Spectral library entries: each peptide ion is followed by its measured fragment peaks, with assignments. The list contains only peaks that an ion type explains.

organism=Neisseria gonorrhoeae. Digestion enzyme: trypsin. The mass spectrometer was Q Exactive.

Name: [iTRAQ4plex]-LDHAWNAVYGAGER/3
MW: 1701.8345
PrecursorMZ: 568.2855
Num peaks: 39
110.072 18 Imm-H
112.087 3 Imm-R-NH3
136.076 22 Imm-Y
145.109 22 intact tag
159.092 53 Imm-W
175.119 21 y1
187.071 6 int GE
221.091 6 int YG
230.199 7 a1
253.093 3 int DH
258.194 8 b1
285.156 3 int NAV
287.134 4 y2-NH3
301.128 4 int WN
315.131 3 int GAGE
344.157 9 y3-NH3
373.220 32 b2
415.193 5 y4-NH3
468.231 4 b7-NH3^2
472.217 8 y5-NH3
482.286 38 a3
489.242 44 y5
492.267 3 b3-H2O
510.280 69 b3
553.324 8 a4
581.316 58 b4
635.277 8 y6-NH3
652.304 98 y6
739.405 15 a5
749.382 3 b5-H2O
751.372 38 y7
767.398 28 b5
822.409 23 y8
853.445 11 a6
863.435 17 b6-H2O
881.439 100 b6
919.430 3 y9-NH3
936.452 25 y9
952.475 51 b7
ID confidence: high

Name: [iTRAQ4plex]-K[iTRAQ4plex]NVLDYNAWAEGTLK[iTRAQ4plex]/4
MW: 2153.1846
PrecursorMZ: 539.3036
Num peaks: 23
136.076 16 Imm-Y
145.109 12 intact tag
159.092 33 Imm-W
291.215 52 y1
404.299 15 y2
505.347 4 y3
531.354 7 b2
544.359 6 y4-H2O
562.370 15 y4
602.424 20 a3
630.418 21 b3
673.406 4 y5-H2O
674.393 2 y5-NH3
691.411 10 y5
715.508 4 a4
743.504 13 b4
762.458 8 y6
858.532 100 b5
993.595 5 a6
1021.591 17 b6
1107.635 7 a7
1135.632 59 b7
1206.674 28 b8
ID confidence: high

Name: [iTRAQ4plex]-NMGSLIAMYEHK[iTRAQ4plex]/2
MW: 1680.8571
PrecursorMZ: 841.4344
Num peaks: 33
136.076 7 Imm-Y
145.109 33 intact tag
231.157 7 a1
259.152 31 b1
267.110 2 int EH
291.215 60 y1
362.199 5 a2
390.190 7 b2
410.262 6 y2-H2O
428.274 68 y2
447.214 11 b3
506.252 6 a4
516.236 31 b4-H2O
534.247 34 b4
539.306 11 y3-H2O
557.318 18 y3
619.336 14 a5
647.330 37 b5
720.379 26 y4
732.415 4 a6
760.416 27 b6
831.453 29 b7
851.423 24 y5
922.458 53 y6
962.489 13 b8
1035.542 26 y7
1125.549 6 b9
1148.623 10 y8
1235.657 9 y9
1254.600 4 b10
1292.677 21 y10
1423.716 11 y11
1681.866 100 p
ID confidence: high

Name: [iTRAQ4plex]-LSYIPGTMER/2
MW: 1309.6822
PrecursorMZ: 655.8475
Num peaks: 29
112.087 2 Imm-R-NH3
136.076 7 Imm-Y
145.109 29 intact tag
155.081 3 int PG
158.092 4 y1-NH3
175.119 22 y1
230.198 9 a1
238.118 4 int PGT-H2O
256.129 11 int PGT
258.193 11 b1
261.090 3 int ME
287.135 3 y2-NH3
327.213 5 b2-H2O
345.225 13 b2
387.169 3 int PGTM
418.173 3 y3-NH3
480.294 30 a3
490.278 16 b3-H2O
508.289 40 b3
516.214 12 int PGTME
593.275 5 y5
593.379 5 a4
621.373 16 b4
673.296 23 y6-NH3
690.323 100 y6
803.406 20 y7
966.469 20 y8
1053.501 75 y9
1310.697 43 p
ID confidence: high